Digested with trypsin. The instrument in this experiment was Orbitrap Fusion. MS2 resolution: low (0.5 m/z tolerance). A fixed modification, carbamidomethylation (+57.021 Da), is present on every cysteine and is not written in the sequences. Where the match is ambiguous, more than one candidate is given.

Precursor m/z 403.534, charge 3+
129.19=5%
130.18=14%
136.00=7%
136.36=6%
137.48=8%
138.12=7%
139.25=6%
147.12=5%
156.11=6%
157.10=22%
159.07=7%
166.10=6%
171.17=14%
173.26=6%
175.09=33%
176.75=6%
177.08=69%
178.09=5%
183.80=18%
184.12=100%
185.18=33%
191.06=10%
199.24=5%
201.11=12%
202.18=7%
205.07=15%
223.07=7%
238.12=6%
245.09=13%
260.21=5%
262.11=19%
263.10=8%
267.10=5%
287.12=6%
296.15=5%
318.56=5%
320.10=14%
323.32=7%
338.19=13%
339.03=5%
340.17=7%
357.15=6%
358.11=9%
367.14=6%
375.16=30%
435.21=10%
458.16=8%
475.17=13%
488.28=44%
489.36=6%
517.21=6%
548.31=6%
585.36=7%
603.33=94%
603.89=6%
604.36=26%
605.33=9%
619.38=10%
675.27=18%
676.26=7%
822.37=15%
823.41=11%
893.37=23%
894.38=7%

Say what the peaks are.
136.00 -> Y immonium; 157.10 -> y1-H2O; 175.09 -> y1; 238.12 -> y3^2; 320.10 -> y2-H2O; 338.19 -> y2; 458.16 -> y3-NH3; 475.17 -> y3; 675.27 -> y5; 676.26 -> y5 M+1; 822.37 -> y6; 893.37 -> y7; 894.38 -> y7 M+1

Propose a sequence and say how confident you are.
MALAFAEHYR [almost certain]

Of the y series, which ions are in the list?
y1, y2, y3, y5, y6 and y7.

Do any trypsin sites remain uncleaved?
No missed sites.